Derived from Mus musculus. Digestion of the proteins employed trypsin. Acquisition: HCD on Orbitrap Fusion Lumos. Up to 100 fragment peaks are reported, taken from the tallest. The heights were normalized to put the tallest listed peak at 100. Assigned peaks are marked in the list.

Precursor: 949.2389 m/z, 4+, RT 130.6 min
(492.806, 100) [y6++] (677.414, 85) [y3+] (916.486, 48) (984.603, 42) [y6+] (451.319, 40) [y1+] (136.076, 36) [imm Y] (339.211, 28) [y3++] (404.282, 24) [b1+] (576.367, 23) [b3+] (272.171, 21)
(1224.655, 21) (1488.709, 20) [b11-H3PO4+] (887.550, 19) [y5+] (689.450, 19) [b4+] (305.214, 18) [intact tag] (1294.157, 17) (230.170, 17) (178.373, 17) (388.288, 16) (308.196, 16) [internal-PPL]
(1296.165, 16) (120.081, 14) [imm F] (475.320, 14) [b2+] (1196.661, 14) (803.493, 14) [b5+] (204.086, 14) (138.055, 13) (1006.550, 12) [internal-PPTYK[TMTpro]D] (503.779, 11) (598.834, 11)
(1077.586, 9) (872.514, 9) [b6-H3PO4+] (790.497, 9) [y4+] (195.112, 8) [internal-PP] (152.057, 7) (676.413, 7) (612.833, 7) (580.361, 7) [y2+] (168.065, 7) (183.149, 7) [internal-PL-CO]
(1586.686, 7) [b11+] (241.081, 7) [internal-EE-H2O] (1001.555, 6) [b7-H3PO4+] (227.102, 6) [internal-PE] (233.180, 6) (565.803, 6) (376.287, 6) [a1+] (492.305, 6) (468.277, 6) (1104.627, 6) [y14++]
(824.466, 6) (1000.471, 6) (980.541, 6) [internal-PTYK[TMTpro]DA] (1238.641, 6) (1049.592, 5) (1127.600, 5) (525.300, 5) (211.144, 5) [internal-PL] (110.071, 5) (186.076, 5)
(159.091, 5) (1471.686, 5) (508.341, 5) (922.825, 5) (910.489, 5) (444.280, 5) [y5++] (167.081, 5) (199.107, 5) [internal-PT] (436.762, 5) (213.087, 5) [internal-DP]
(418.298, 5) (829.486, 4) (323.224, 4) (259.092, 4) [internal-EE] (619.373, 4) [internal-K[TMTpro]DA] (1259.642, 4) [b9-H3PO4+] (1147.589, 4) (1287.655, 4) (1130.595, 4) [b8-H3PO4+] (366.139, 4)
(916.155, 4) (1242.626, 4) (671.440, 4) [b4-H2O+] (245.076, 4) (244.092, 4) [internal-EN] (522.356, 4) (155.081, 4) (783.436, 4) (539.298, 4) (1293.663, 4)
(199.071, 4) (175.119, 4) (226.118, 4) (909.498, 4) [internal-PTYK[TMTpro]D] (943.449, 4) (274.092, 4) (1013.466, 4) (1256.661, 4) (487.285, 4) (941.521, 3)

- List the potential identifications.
  [TMTpro]-VATLNS[Phospho]EEENDPPTYK[TMTpro]DAFPPLPEK[TMTpro], probability 0.99

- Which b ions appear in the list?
  b1, b2, b3, b4, b5 and b11.